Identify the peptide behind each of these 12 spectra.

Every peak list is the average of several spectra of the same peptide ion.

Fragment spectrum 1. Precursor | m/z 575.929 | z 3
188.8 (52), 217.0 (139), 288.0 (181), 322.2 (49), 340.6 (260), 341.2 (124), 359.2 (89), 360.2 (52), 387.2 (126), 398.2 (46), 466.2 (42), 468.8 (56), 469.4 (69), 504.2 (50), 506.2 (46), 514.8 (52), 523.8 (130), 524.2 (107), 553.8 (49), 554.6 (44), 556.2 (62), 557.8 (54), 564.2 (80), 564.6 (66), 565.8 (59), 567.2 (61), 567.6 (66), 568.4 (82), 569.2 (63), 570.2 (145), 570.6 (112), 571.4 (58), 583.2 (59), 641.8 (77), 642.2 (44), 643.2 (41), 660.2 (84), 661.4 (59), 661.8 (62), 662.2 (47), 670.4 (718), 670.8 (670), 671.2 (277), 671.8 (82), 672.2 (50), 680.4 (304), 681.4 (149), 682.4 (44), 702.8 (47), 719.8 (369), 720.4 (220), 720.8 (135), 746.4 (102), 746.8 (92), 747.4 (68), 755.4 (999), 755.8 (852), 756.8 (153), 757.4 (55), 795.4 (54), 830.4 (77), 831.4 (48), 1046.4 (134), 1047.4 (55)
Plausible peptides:
  SEAVGEKDDDPNFFR, 99%
PTMs: none
What each peak is: 217.0 (b(2)); 288.0 (b(3)); 322.2 (y(2)); 340.6 (y(5)^2+); 359.2 (a(4)); 387.2 (b(4)); 398.2 (y(6)^2+); 466.2 (b(9)^2+); 469.4 (y(3)); 523.8 (b(10)^2+); 568.4 (y(9)-H2O^2+); 570.2 (prec-H2O^3+); 583.2 (y(4)); 641.8 (y(10)^2+); 670.4 (y(11)^2+); 680.4 (y(5)); 681.4 (y(5) isotope); 702.8 (b(13)^2+); 719.8 (y(12)^2+); 746.4 (y(13)-H2O^2+); 755.4 (y(13)^2+); 795.4 (y(6)); 1046.4 (b(10)); 1047.4 (b(10) isotope)

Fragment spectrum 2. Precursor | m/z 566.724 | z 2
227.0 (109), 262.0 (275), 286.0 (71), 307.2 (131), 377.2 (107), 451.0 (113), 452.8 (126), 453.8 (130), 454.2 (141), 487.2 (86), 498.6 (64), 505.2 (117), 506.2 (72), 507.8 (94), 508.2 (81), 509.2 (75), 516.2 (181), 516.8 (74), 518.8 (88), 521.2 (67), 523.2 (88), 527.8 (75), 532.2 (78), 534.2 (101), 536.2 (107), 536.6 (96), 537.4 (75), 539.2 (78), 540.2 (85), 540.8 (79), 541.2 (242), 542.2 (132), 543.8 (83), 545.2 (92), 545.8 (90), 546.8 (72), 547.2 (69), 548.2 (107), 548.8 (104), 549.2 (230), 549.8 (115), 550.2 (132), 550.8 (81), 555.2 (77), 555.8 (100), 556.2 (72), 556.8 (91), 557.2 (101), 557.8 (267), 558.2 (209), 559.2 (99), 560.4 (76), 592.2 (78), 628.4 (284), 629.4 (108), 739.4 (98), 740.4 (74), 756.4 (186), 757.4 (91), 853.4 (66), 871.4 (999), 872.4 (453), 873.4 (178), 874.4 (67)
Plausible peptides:
  TC[Carbamidomethyl]DQSSFC[Carbamidomethyl]K, 99%
PTMs: carbamidomethylation on C2 and carbamidomethylation on C8
What each peak is: 307.2 (y(2)); 377.2 (b(3)); 454.2 (y(3)); 487.2 (b(4)-H2O); 505.2 (b(4)); 516.2 (y(8)^2+); 541.2 (y(4)); 557.8 (prec-H2O^2+); 592.2 (b(5)); 628.4 (y(5)); 629.4 (y(5) isotope); 756.4 (y(6)); 757.4 (y(6) isotope); 853.4 (y(7)-H2O); 871.4 (y(7)); 872.4 (y(7) isotope)

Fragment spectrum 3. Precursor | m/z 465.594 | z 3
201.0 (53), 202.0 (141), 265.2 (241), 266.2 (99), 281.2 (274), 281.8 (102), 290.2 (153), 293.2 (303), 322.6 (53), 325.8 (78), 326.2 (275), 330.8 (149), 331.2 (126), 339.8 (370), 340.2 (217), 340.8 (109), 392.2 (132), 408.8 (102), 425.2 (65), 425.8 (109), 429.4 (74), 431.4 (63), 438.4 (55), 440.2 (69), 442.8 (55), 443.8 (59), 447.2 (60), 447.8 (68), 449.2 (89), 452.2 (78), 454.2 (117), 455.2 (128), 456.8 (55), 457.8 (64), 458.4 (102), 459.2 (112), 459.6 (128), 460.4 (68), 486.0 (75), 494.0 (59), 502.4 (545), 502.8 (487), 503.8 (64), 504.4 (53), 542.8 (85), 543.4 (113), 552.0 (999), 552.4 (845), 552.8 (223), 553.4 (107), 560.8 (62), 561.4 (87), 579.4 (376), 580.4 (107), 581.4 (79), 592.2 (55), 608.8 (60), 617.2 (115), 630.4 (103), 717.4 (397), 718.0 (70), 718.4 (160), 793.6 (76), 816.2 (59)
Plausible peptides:
  YEVPIDVPVVHK, 99%
PTMs: none
What each peak is: 265.2 (a(2) or y(7)^3+); 290.2 (y(5)^2+); 293.2 (b(2)); 339.8 (y(6)^2+); 392.2 (b(3)); 408.8 (b(7)^2+); 454.2 (y(8)^2+); 502.4 (y(9)^2+); 552.0 (y(10)^2+); 561.4 (y(5)-H2O); 579.4 (y(5)); 580.4 (y(5) isotope); 717.4 (b(6)); 793.6 (y(7))

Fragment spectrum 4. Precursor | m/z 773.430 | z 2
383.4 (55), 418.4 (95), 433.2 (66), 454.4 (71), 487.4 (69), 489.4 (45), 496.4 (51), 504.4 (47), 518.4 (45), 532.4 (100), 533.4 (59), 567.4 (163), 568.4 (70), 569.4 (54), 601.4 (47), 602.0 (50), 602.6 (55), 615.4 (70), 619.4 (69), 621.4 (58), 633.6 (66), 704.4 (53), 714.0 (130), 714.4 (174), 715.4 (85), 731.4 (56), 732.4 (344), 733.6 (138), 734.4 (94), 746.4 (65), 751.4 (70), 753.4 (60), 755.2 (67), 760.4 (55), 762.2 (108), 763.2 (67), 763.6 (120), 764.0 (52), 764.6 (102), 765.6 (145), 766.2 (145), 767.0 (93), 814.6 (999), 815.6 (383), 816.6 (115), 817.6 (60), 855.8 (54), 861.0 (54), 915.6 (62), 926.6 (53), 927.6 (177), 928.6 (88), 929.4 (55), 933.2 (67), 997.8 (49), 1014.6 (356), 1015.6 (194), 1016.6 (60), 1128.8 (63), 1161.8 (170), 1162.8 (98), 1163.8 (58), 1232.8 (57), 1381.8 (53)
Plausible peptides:
  VDVAFSLPDLASALK, 99%
PTMs: none
What each peak is: 418.4 (y(4)); 489.4 (y(5)); 504.4 (a(5)); 532.4 (b(5)); 601.4 (b(6)-H2O); 602.6 (y(6)); 619.4 (b(6)); 714.4 (b(7)-H2O); 715.4 (b(7)-H2O isotope); 732.4 (b(7)); 733.6 (b(7) isotope); 814.6 (y(8)); 815.6 (y(8) isotope); 926.6 (b(9)-H2O); 927.6 (y(9)); 928.6 (y(9) isotope); 1014.6 (y(10)); 1015.6 (y(10) isotope); 1128.8 (b(11)); 1161.8 (y(11)); 1162.8 (y(11) isotope); 1232.8 (y(12)); 1381.8 (b(14)-H2O)

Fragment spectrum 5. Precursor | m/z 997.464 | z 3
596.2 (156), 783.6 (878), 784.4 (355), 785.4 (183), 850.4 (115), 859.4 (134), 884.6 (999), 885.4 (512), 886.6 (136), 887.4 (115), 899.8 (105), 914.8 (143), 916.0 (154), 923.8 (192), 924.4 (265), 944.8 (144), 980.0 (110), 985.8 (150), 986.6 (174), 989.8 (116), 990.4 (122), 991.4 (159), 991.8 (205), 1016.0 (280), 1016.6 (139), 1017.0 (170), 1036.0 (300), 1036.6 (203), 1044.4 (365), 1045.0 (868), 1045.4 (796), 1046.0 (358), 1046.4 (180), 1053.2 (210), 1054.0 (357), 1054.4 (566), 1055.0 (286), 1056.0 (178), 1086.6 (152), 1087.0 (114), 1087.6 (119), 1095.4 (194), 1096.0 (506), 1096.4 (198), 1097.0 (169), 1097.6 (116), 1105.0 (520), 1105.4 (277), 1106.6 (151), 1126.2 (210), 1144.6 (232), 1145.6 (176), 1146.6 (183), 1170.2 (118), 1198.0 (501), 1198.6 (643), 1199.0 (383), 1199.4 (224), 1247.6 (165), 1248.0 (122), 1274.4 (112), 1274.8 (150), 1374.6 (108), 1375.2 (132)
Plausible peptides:
  SDYMVGSYGPRPDEYEFLTPLEEAPK, 90%
PTMs: none
What each peak is: 596.2 (b(5)); 783.6 (y(7) or y(13)^2+); 859.4 (b(15)^2+); 884.6 (y(8)); 885.4 (y(8) isotope); 991.8 (prec-H2O^3+); 1016.0 (y(17)^2+); 1044.4 (y(18)^2+); 1054.4 (b(18)^2+); 1126.2 (y(19)^2+); 1198.0 (y(21)^2+); 1247.6 (y(22)^2+); 1274.4 (b(22)^2+); 1374.6 (b(24)^2+)

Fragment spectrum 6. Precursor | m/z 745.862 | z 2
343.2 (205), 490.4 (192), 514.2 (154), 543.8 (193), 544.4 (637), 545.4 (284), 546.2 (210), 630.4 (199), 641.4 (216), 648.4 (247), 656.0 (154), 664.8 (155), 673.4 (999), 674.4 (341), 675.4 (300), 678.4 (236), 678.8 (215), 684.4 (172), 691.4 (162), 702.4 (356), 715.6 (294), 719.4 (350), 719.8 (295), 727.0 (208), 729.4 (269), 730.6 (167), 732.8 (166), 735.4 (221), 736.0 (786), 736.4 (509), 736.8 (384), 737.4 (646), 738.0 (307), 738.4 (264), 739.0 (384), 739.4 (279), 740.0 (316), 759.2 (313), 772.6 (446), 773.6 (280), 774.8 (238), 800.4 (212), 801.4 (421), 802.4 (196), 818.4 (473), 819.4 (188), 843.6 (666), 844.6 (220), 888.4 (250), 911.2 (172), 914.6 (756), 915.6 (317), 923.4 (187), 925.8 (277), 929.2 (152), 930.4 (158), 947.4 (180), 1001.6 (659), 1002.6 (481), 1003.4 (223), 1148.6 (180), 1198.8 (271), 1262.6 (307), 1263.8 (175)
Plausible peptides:
  VENFSAAVEFYSK, 99%
PTMs: none
What each peak is: 343.2 (b(3)); 490.4 (b(4)); 544.4 (y(4)); 545.4 (y(4) isotope); 630.4 (b(6)-H2O); 648.4 (b(6)); 673.4 (y(5)); 674.4 (y(5) isotope); 719.4 (b(7)); 772.6 (y(6)); 773.6 (y(6) isotope); 800.4 (b(8)-H2O); 818.4 (b(8)); 819.4 (b(8) isotope); 843.6 (y(7)); 844.6 (y(7) isotope); 914.6 (y(8)); 915.6 (y(8) isotope); 947.4 (b(9)); 1001.6 (y(9)); 1002.6 (y(9) isotope); 1148.6 (y(10)); 1262.6 (y(11))

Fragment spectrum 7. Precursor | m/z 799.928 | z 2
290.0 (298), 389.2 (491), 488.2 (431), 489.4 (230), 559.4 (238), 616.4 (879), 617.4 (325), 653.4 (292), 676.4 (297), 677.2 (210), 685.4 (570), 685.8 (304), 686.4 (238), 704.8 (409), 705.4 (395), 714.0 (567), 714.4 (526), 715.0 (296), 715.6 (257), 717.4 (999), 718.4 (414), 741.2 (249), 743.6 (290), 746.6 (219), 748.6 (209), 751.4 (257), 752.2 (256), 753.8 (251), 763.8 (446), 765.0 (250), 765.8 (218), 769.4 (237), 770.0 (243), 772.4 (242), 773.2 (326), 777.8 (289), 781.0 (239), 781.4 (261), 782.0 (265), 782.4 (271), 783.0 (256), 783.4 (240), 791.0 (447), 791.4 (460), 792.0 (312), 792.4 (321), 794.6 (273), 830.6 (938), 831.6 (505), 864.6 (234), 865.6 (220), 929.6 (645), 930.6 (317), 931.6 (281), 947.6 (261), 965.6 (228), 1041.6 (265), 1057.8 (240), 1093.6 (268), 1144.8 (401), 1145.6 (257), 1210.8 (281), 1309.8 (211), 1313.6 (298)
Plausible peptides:
  TAGPQSQVLTGAVVDR, 99%
PTMs: none
What each peak is: 290.0 (y(2)); 389.2 (y(3)); 488.2 (y(4)); 559.4 (y(5)); 616.4 (y(6)); 617.4 (y(6) isotope); 653.4 (b(7)-NH3); 685.4 (y(13)^2+); 714.0 (y(14)^2+); 717.4 (y(7)); 718.4 (y(7) isotope); 751.4 (b(8)-H2O); 769.4 (b(8)); 791.0 (prec-H2O^2+); 830.6 (y(8)); 831.6 (y(8) isotope); 864.6 (b(9)-H2O); 929.6 (y(9)); 930.6 (y(9) isotope); 965.6 (b(10)-H2O); 1057.8 (y(10)); 1093.6 (b(12)-H2O); 1144.8 (y(11)); 1210.8 (b(13)); 1309.8 (b(14))

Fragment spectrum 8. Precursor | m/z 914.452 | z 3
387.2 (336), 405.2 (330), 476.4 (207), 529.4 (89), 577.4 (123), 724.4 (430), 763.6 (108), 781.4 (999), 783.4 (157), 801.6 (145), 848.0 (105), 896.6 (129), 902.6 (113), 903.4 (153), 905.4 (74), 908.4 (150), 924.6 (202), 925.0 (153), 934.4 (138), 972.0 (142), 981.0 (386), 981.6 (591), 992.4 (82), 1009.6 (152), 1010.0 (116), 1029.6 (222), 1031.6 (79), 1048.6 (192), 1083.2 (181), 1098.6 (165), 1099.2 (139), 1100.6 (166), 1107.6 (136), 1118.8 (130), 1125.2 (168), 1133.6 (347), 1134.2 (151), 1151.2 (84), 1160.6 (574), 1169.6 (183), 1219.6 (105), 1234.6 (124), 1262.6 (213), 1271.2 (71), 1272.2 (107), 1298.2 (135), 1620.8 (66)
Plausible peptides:
  SINDVEEFIATDTAIDILGFTAEEK, 90%
PTMs: none
What each peak is: 387.2 (y(3)-H2O); 405.2 (y(3)); 476.4 (y(4)); 529.4 (b(5)); 577.4 (y(5)); 724.4 (y(6)); 781.4 (y(7)); 801.6 (b(15)-H2O^2+); 848.0 (y(16)^2+); 924.6 (b(17)^2+); 934.4 (b(8)); 972.0 (b(18)-H2O^2+); 981.0 (b(18)^2+); 1009.6 (b(19)^2+); 1029.6 (b(9)-H2O); 1083.2 (b(20)^2+); 1100.6 (b(10)-H2O); 1118.8 (b(10)); 1133.6 (b(21)^2+); 1219.6 (b(11)); 1271.2 (y(23)^2+); 1298.2 (b(24)^2+)

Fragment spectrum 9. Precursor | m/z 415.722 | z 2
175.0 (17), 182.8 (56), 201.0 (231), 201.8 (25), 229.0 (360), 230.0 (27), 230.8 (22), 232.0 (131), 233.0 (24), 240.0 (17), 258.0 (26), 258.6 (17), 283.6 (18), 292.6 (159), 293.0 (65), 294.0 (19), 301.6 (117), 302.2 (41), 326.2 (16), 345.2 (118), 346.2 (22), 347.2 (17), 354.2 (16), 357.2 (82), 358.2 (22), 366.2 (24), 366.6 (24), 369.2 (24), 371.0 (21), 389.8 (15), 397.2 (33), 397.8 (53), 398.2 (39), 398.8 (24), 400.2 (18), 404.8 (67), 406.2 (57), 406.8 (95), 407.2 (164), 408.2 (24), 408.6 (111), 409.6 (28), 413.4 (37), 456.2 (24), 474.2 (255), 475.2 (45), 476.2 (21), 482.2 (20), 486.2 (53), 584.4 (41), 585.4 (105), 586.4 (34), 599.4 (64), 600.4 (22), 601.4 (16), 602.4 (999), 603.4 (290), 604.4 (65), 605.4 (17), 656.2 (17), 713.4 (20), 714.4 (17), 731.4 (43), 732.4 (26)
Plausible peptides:
  VEQELGR, 99%
PTMs: none
What each peak is: 201.0 (a(2)); 229.0 (b(2)); 232.0 (y(2)); 292.6 (y(5)-H2O^2+); 301.6 (y(5)^2+); 345.2 (y(3)); 357.2 (b(3)); 358.2 (b(3) isotope); 366.2 (y(6)^2+); 406.8 (prec-H2O^2+); 456.2 (y(4)-H2O); 474.2 (y(4)); 475.2 (y(4) isotope); 486.2 (b(4)); 599.4 (b(5)); 600.4 (b(5) isotope); 602.4 (y(5)); 603.4 (y(5) isotope); 713.4 (y(6)-H2O); 731.4 (y(6)); 732.4 (y(6) isotope)

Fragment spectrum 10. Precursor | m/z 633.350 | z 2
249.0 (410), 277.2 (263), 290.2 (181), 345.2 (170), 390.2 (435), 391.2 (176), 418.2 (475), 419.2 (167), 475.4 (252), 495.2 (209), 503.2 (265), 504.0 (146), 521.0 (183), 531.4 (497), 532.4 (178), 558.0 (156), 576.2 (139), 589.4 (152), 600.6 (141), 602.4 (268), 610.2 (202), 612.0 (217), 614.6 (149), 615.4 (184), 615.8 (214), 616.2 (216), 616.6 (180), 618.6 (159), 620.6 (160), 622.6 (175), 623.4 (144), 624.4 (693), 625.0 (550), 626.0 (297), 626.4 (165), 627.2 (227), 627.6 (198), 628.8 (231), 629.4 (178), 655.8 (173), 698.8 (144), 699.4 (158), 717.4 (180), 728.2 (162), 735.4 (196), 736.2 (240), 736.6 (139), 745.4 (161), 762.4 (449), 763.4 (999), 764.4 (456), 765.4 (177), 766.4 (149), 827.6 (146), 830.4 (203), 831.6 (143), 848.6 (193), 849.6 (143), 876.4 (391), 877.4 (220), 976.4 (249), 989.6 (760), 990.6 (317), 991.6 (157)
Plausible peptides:
  YILLMTLQDR, 99%
PTMs: none
What each peak is: 249.0 (a(2)); 277.2 (b(2)); 290.2 (y(2)); 390.2 (b(3)); 418.2 (y(3)); 419.2 (y(3) isotope); 475.4 (a(4)); 503.2 (b(4)); 531.4 (y(4)); 532.4 (y(4) isotope); 624.4 (prec-H2O^2+); 717.4 (b(6)-H2O); 735.4 (b(6)); 745.4 (y(6)-H2O); 763.4 (y(6)); 764.4 (y(6) isotope); 830.4 (b(7)-H2O); 848.6 (b(7)); 876.4 (y(7)); 877.4 (y(7) isotope); 976.4 (b(8)); 989.6 (y(8)); 990.6 (y(8) isotope)

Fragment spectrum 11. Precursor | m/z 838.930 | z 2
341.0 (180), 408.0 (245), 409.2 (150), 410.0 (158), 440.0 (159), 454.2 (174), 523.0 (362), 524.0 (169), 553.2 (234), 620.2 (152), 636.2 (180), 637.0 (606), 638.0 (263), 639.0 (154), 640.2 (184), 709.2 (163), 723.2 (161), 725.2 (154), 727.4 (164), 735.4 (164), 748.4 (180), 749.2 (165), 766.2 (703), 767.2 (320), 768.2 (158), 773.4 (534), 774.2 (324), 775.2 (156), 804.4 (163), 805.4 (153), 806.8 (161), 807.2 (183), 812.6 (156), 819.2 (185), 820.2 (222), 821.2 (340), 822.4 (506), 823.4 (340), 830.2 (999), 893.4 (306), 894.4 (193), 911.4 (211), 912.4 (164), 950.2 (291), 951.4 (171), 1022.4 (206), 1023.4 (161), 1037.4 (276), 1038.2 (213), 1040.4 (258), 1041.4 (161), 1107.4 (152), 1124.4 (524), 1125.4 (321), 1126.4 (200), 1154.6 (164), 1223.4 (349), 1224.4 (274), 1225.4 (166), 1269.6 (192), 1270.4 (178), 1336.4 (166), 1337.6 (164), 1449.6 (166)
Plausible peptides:
  VQLIVSSIAENDNM[Oxidation]K, 99%
PTMs: oxidation on M14
What each peak is: 341.0 (b(3)); 408.0 (y(3)); 454.2 (b(4)); 523.0 (y(4)); 524.0 (y(4) isotope); 553.2 (b(5)); 637.0 (y(5)); 638.0 (y(5) isotope); 640.2 (b(6)); 709.2 (b(7)-H2O); 725.2 (y(13)^2+); 727.4 (b(7)); 766.2 (y(6)); 767.2 (y(6) isotope); 819.2 (y(7)-H2O); 820.2 (y(7)-NH3); 822.4 (b(8)-H2O); 823.4 (b(8)-H2O isotope); 830.2 (prec-H2O^2+); 893.4 (b(9)-H2O); 911.4 (b(9)); 950.2 (y(8)); 1022.4 (b(10)-H2O); 1037.4 (y(9)); 1040.4 (b(10)); 1041.4 (b(10) isotope); 1107.4 (y(10)-NH3); 1124.4 (y(10)); 1125.4 (y(10) isotope); 1154.6 (b(11)); 1223.4 (y(11)); 1224.4 (y(11) isotope); 1269.6 (b(12)); 1270.4 (b(12) isotope); 1336.4 (y(12)); 1337.6 (y(12) isotope); 1449.6 (y(13))

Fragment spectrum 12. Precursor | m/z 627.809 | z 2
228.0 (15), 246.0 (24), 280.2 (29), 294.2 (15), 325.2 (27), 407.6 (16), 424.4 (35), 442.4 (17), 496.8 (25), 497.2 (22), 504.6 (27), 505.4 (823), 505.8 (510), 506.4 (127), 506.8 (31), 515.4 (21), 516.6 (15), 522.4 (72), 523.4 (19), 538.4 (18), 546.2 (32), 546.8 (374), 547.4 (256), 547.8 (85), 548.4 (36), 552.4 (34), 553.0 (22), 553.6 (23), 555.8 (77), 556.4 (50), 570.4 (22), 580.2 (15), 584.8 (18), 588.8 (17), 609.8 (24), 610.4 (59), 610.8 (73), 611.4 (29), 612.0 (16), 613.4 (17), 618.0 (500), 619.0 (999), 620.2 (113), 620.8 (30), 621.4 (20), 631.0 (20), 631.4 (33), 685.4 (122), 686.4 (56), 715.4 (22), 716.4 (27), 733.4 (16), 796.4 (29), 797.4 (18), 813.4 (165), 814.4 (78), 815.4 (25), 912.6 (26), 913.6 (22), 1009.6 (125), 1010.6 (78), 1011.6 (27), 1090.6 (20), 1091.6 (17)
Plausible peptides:
  SGTPVQYNNFK, 99%
PTMs: none
What each peak is: 246.0 (b(3)); 294.2 (y(2)); 325.2 (b(4)-H2O); 424.4 (b(5)-H2O); 505.4 (y(8)^2+); 522.4 (y(4)); 523.4 (y(4) isotope); 546.8 (y(9)-H2O^2+); 552.4 (b(6)-H2O); 555.8 (y(9)^2+); 570.4 (b(6)); 619.0 (prec-H2O^2+); 685.4 (y(5)); 686.4 (y(5) isotope); 715.4 (b(7)-H2O); 716.4 (b(7)-NH3); 733.4 (b(7)); 796.4 (y(6)-NH3); 797.4 (y(6)-NH3 isotope); 813.4 (y(6)); 814.4 (y(6) isotope); 912.6 (y(7)); 1009.6 (y(8)); 1010.6 (y(8) isotope); 1090.6 (b(10)-H2O)

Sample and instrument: Sample: Danio rerio. These are CID spectra. Expect fragment mass errors of up to 0.5 m/z.